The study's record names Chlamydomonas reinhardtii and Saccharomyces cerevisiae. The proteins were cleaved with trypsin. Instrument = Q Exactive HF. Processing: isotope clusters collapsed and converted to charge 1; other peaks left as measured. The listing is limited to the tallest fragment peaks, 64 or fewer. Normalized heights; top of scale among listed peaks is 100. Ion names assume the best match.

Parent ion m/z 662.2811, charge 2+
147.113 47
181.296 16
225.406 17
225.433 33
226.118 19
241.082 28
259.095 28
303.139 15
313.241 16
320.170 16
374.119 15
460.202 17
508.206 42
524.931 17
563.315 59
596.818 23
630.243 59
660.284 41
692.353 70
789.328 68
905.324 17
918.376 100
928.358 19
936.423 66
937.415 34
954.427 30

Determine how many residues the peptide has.
Number of residues: 11.

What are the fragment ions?
147.113 -> y1, 241.082 -> b2-H2O, 259.095 -> b2, 374.119 -> internal EED, 460.202 -> y8-NH3^2, 563.315 -> y5, 692.353 -> y6, 936.423 -> y8

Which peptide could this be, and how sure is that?
EEEDEESSNKK
Estimated confidence: 0.99

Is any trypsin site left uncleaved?
1 altogether: after K10.

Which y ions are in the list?
y1, y5, y6 and y8.

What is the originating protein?
Nuclear localization sequence-binding protein (NSR1, P27476, Saccharomyces cerevisiae), residues 148 to 158.